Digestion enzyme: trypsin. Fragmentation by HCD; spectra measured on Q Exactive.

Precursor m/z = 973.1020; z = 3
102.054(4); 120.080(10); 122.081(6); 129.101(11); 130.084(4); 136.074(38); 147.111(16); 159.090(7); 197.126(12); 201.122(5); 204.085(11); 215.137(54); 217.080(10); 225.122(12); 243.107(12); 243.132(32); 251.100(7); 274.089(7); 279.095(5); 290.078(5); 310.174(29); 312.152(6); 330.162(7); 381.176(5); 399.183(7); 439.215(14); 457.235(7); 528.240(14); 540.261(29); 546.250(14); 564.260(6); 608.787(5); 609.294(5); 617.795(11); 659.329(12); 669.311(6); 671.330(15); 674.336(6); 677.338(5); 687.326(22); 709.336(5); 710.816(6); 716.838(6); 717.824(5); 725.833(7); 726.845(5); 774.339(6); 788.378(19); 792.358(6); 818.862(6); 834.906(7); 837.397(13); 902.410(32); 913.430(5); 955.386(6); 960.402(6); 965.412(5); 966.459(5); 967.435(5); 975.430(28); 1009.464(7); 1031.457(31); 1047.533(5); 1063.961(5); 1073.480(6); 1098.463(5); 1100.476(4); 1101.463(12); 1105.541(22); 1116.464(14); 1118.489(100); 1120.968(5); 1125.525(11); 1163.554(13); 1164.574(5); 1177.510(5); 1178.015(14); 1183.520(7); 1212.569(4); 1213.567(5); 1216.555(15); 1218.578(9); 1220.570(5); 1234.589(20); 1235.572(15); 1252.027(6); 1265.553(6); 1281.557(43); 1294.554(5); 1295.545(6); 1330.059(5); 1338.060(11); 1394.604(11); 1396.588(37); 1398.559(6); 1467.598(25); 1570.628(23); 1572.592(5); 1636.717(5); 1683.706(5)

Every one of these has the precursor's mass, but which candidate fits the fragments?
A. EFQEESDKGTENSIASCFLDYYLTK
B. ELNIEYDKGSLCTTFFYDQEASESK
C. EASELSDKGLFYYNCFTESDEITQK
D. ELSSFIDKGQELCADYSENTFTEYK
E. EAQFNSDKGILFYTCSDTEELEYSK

D - ELSSFIDKGQELCADYSENTFTEYK. Looking at matched b and y ions, we get 1 for A, 2 for B, 1 for C, 25 for D and 1 for E.

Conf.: 0.99
Matched peaks:
147.111  y1
310.174  y2
439.215  y3
540.261  y4
687.326  y5
788.378  y6
902.410  y7
1031.457  y8
1118.489  y9
1281.557  y10
1396.588  y11
1467.598  y12
1570.628  y13
1683.706  y14
1120.968  y19²⁺
1177.510  y20²⁺
1294.554  y22²⁺
1394.604  y24²⁺
243.132  b2
330.162  b3
564.260  b5
677.338  b6
792.358  b7
1105.541  b10
1234.589  b11
617.795  b11²⁺
674.336  b12²⁺
725.833  b13²⁺
1636.717  b15
818.862  b15²⁺
129.101  y1-H2O
130.084  y1-NH3
669.311  y5-H2O
1100.476  y9-H2O
1101.463  y9-NH3
225.122  b2-H2O
312.152  b3-H2O
399.183  b4-H2O
546.250  b5-H2O
659.329  b6-H2O
1216.555  b11-H2O
608.787  b11-H2O²⁺
716.838  b13-H2O²⁺
1295.545  b23-H2O²⁺
102.054  a1
215.137  a2
967.435  precursor-NH3³⁺
201.122  int LS
217.080  int SE
251.100  int YS
279.095  int DY
290.078  int CAD
120.080  imm F
136.074  imm Y
609.294  b11-H2O²⁺ 13C
1178.015  y20²⁺ 13C